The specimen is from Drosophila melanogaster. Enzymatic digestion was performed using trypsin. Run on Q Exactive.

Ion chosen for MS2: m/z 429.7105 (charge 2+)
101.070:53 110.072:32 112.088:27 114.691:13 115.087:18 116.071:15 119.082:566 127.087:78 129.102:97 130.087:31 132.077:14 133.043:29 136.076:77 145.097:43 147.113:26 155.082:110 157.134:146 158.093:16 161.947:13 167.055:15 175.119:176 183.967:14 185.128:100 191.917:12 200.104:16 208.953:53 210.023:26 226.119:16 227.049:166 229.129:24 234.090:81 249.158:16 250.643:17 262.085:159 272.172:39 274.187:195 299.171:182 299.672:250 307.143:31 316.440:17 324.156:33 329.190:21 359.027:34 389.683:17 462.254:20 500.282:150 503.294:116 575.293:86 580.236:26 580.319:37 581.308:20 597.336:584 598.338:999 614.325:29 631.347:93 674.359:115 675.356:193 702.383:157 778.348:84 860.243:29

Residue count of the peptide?
Its length is 7 residues.

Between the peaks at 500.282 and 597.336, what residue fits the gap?
The gap amounts to 97.054; the matching residue is proline (P) at residue mass 97.053.

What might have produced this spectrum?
{"TC(+57.02)PPEVR": "85%"}

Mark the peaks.
y5 at 597.336; y2 at 274.187; y5^2 at 299.171; y1 at 175.119; b2 at 262.085; y4 at 500.282; a2 at 234.090; internal-PPE at 324.156; Imm-C(cam) at 133.043; Imm-R-NH3 at 112.088; y4^2 at 250.643; y1-NH3 at 158.093

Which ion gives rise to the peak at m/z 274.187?
Assignment for m/z 274.187: y2, i.e. the last 2 residues (VR), charge 1+.

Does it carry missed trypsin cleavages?
No, none.

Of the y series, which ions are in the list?
y1, y2, y4 and y5.